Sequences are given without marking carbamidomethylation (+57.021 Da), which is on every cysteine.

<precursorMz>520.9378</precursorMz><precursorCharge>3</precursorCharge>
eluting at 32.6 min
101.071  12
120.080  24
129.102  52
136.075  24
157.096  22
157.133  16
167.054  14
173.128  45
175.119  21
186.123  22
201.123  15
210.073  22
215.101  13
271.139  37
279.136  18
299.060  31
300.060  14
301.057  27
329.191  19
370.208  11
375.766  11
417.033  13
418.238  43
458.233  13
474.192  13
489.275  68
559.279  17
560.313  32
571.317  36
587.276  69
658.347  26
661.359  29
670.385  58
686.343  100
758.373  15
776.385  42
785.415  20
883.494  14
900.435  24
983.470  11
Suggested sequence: RDDSLVVDTAAGSVR
Confidence in the match: very strong
Theoretical neutral mass: 1559.7903 Da | Mass error: +0.8 ppm | Bonds covered: 9 of 14 | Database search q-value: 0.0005 | Order taken from the database: R1-S4, G12-V14
Annotation:
101.071  12 (none)
120.080  24 (none)
129.102  52 (none)
136.075  24 (none)
157.096  22 (none)
157.133  16 (none)
167.054  14 (none)
173.128  45 (internal SL-CO)
175.119  21 (y1)
186.123  22 (none)
201.123  15 (internal SL)
210.073  22 (none)
215.101  13 (internal VD)
271.139  37 (none)
279.136  18 (none)
299.060  31 (none)
300.060  14 (none)
301.057  27 (none)
329.191  19 (none)
370.208  11 (none)
375.766  11 (none)
417.033  13 (none)
418.238  43 (y4)
458.233  13 (none)
474.192  13 (b4)
489.275  68 (y5)
559.279  17 (a5)
560.313  32 (y6)
571.317  36 (none)
587.276  69 (b5)
658.347  26 (a6)
661.359  29 (y7)
670.385  58 (none)
686.343  100 (b6)
758.373  15 (y8-H2O)
776.385  42 (y8)
785.415  20 (b7)
883.494  14 (none)
900.435  24 (b8)
983.470  11 (b9-H2O)

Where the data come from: The biological material was derived from Actinia fragacea. Recorded for this sample: extract: SDT buffer protein extract, trypsin digest. The proteins had been digested by trypsin. Mass spectrometer: Q Exactive HF.